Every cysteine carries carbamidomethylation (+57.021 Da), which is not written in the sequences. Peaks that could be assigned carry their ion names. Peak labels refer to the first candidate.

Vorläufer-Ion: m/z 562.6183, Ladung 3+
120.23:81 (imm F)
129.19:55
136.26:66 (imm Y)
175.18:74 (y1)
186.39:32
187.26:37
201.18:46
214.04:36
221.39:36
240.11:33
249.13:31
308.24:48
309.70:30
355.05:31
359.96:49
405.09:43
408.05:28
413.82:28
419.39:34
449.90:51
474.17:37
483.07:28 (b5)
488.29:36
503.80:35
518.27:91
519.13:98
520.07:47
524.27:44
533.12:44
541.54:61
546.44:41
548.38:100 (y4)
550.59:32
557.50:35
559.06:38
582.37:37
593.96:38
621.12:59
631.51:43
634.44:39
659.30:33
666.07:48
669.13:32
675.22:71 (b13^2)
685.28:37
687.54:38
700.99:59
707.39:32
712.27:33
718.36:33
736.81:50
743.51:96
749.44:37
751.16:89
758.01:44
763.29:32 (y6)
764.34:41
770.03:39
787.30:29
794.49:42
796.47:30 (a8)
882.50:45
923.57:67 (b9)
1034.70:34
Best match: DPAAQHGFVNTPIYR - 95%
Molecular formula: C76H112N22O22 | Theoretical neutral mass: 1684.8322 Da | Error: +0.5 ppm | Matched intensity: 19% | Bonds covered: 5 of 14 | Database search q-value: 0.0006 | Species: Methylorubrum extorquens | Residues the ladder does not order: D1-Q5, H6-V9, N10-T11, P12-I13

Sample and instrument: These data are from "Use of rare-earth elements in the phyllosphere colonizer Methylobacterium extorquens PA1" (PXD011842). The sample comes from Methylorubrum extorquens PA1. The sample: strain: PA1; material: bacterial cells. enzyme=trypsin. Instrument: Orbitrap Fusion; fragmentation: HCD. MS2 resolution: low (0.5 m/z tolerance).